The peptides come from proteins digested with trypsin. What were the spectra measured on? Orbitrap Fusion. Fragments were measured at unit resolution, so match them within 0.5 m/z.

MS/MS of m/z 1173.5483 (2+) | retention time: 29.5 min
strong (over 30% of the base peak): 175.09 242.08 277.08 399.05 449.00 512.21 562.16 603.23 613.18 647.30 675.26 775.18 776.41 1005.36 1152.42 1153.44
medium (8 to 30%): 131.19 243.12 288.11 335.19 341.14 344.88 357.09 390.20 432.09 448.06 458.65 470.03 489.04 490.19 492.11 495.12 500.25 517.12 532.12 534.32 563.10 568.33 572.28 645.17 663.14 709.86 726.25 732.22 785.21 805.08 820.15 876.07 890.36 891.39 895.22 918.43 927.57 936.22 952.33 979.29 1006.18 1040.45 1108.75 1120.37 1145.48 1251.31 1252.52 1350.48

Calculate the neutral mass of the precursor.
Using (m/z − 1.00728) × 2, the mass is 2345.082 Da.

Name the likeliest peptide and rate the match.
IQDC(cam)SQYTVVFDDGDITTLR - very high

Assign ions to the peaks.
175.09 → y1
242.08 → b2
288.11 → y2
357.09 → b3
489.04 → a4
490.19 → y4
517.12 → b4
603.23 → y5
726.25 → y13^2+
732.22 → b6
775.18 → y7
890.36 → y8
895.22 → b7
979.29 → b8-NH3
1005.36 → y9
1006.18 → y9 iso1
1152.42 → y10
1153.44 → y10 iso1
1350.48 → y12

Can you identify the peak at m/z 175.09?
For m/z 175.09, the assignment is y1: the last residue (R), charge 1+.

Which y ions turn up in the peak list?
y1, y2, y4, y5, y7, y8, y9, y10, y12 and y13.

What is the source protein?
Hat-trick, isoform D (htk, Q9VWP5, Drosophila melanogaster), residues 87 to 106.

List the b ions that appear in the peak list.
b2, b3, b4, b6 and b7.